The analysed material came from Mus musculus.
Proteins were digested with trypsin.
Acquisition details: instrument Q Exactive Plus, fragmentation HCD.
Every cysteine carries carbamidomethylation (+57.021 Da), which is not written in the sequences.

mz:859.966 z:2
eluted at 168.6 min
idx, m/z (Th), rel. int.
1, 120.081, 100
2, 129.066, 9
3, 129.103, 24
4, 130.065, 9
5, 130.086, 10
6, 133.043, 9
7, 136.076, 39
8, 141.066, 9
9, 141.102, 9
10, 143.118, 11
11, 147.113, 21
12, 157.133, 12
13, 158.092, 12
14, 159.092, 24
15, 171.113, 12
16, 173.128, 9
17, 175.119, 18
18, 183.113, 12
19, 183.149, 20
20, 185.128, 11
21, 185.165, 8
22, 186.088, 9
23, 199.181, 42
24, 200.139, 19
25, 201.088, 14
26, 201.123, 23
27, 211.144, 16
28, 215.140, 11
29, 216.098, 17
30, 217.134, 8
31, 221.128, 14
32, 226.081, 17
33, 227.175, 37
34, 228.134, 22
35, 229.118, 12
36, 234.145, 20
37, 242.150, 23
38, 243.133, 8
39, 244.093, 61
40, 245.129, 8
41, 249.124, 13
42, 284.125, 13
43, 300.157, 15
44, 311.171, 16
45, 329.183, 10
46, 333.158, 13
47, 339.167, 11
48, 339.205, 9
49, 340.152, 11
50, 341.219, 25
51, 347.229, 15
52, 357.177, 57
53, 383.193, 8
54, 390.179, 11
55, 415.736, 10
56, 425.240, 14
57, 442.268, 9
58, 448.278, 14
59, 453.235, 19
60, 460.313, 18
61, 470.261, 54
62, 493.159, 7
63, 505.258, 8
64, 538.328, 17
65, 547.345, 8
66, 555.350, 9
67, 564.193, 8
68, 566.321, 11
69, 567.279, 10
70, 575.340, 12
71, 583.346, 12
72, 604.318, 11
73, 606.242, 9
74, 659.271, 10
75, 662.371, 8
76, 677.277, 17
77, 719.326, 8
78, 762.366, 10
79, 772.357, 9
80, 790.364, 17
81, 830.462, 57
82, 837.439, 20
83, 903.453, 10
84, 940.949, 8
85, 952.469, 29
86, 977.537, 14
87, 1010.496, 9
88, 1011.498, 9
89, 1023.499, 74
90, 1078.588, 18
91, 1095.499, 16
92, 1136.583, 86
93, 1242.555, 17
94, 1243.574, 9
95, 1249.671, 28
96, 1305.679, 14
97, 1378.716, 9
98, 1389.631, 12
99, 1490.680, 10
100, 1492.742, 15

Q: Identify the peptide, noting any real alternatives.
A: LLNEIIADFDDLLSK (99%)

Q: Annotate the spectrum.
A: 120.081 -> immonium F, 129.103 -> y1-H2O, 130.086 -> y1-NH3, 147.113 -> y1, 199.181 -> a2, 227.175 -> b2, 234.145 -> y2, 300.157 -> IAD internal, 339.167 -> LNE-H2O internal, 341.219 -> b3, 347.229 -> y3, 357.177 -> LNE internal, 442.268 -> a4, 453.235 -> b4-NH3, 460.313 -> y4, 470.261 -> b4, 493.159 -> DFDD internal, 555.350 -> a5, 566.321 -> b5-NH3, 575.340 -> y5, 583.346 -> b5, 837.439 -> y7, 952.469 -> y8, 1023.499 -> y9, 1136.583 -> y10, 1249.671 -> y11, 1378.716 -> y12, 1492.742 -> y13

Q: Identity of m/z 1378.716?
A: mz=1378.716; ion=y12; description=the last 12 residues (EIIADFDDLLSK), charge 1+

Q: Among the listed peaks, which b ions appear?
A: b2, b3, b4 and b5.

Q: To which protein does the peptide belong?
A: Adenylate cyclase type 2 (Adcy2, Q80TL1), residues 914 to 928.